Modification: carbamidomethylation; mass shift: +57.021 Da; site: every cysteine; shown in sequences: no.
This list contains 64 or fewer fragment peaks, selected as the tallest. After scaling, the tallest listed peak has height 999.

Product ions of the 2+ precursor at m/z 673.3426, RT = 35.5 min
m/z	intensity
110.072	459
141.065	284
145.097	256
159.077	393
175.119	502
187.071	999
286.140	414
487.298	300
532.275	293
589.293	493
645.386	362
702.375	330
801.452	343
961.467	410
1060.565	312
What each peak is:
* 187.071 = b2
* 589.293 = y7
* 286.140 = b3
* 961.467 = y10
* 159.077 = a2
* 801.452 = y9
* 702.375 = y8
* 1060.565 = y11
* 532.275 = y6
Best candidate: GEVVCVIGPSGSGK
Match confidence: 99%
Mods: only the fixed ones
Chemical formula: C56H96N16O20S
Theoretical neutral mass: 1344.6708 Da
Explained intensity: 65%
Bonds covered: 7 of 13
Protein: Amino acid ABC transporter ATP-binding protein (NMQ05_03680, A0ACD4B802)
Residues: 38-51
Precursor neutral mass: 1344.671 Da

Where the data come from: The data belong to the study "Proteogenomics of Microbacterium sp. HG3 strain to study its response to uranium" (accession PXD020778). Sample from Microbacterium sp. Conditions of this sample: strain: HG3. The digestion used trypsin. The instrument used was Q Exactive HF.